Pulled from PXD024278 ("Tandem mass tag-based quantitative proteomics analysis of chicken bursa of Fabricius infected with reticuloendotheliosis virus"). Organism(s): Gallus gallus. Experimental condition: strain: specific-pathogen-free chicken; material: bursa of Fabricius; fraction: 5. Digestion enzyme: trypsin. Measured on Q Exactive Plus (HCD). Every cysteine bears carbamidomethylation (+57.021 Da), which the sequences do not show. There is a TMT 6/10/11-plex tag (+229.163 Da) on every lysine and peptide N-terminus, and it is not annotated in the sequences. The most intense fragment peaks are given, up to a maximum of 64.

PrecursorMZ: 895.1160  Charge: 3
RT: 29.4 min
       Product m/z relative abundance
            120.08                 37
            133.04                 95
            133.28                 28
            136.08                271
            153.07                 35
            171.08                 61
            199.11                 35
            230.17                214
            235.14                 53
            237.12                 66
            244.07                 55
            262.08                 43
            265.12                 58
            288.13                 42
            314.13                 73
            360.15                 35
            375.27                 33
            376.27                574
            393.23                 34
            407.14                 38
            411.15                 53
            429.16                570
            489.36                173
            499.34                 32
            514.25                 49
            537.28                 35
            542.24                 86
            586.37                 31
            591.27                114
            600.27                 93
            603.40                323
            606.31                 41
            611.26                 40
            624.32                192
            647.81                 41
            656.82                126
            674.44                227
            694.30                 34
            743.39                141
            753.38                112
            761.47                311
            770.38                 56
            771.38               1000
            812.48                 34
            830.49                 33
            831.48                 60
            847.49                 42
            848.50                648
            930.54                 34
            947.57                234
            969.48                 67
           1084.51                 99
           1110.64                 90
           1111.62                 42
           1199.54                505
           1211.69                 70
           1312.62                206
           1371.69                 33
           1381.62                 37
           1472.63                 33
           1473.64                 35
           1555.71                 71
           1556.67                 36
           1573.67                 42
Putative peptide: YGSSFPTDDLCTYVSSANIK
Assignment confidence: 0.99
Could also be: none in contention
PTMs: only the fixed ones
Error: +0.3 ppm
Matched intensity: 85%
Cleavages seen: 17 of 19
Protein: Histamine N-methyltransferase (HNMT, A0A8V0XW54)
Location: 186-205
Taxon: Gallus gallus
Neutral mass: 2682.326 Da
Residues the ladder does not order: G2-S3, P6-T7
Identified fragments:
ion	m/z
y1	376.27
y2	489.36
y3	603.40
y4	674.44
y5	761.47
y6	848.50
y7	947.57
y8	1110.64
y9	1211.69
y10	1371.69
b1	393.23
b3	537.28
b4	624.32
b5	771.38
b7	969.48
b8	1084.51
b9	1199.54
b10	1312.62
y3-NH3	586.37
y6-H2O	830.49
y6-NH3	831.48
y7-NH3	930.54
b4-H2O	606.31
b5-H2O	753.38
b12-H2O	1555.71
a5	743.39
int. PT	199.11
int. TY-CO	237.12
int. CT-H2O	244.07
int. CT	262.08
int. TY	265.12
int. PTD	314.13
int. SSAN	360.15
int. PTDD	429.16
int. PTDDL	542.24
immonium F	120.08
immonium C(cam)	133.04
immonium Y	136.08
intact tag	230.17